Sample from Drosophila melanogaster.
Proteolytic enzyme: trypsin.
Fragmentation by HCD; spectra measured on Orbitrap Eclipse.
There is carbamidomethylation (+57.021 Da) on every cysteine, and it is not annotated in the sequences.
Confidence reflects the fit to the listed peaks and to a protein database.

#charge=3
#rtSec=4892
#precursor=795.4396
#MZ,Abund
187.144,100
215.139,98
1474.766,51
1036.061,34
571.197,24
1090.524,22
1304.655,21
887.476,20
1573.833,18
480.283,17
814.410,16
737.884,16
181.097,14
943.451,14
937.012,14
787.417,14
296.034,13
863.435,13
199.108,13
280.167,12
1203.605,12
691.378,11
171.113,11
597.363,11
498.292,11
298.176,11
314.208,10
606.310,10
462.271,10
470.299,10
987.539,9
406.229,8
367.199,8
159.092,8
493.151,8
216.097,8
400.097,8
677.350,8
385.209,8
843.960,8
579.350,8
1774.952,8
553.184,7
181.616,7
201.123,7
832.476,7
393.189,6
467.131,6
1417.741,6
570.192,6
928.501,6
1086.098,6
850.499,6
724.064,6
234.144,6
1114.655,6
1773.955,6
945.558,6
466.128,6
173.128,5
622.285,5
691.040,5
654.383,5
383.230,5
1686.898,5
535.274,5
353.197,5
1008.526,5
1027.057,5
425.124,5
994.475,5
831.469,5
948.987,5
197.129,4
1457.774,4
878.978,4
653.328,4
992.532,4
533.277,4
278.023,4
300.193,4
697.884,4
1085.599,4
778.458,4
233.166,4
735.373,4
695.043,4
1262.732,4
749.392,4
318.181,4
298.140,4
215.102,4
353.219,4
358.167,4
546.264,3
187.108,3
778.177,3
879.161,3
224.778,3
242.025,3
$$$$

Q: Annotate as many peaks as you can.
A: y2 234.144, y4 406.229, y5 535.274, y6 606.310, y7 677.350, y8 814.410, y9 943.451, y10 1090.524, y11 1203.605, y12 1304.655, y13 1417.741, y14 1474.766, y14(2+) 737.884, y15 1573.833, y15(2+) 787.417, y16 1686.898, y16(2+) 843.960, y17 1773.955, y17(2+) 887.476, y18(2+) 937.012, y19(2+) 987.539, y20(2+) 1036.061, y20(3+) 691.040, y21(2+) 1085.599, y21(3+) 724.064, b2 215.139, b3 314.208, y18-17(2+) 928.501, y20-18(2+) 1027.057, b2-18 197.129, a2 187.144, GL internal 171.113, TV-28 internal 173.128, PT-18 internal 181.097, VS internal 187.108, PT internal 199.108, TV internal 201.123, VPT-18 internal 280.167, VPT internal 298.176, VSL internal 300.193, PTVS internal 385.209, PTVSL internal 498.292, PTVSLV internal 597.363, y20(3+) iso1 691.378, y21(2+) iso1 1086.098, y17 iso1 1774.952

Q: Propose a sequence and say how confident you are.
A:
- TIVPTVSLVGLTLFEHAAETASK (99%)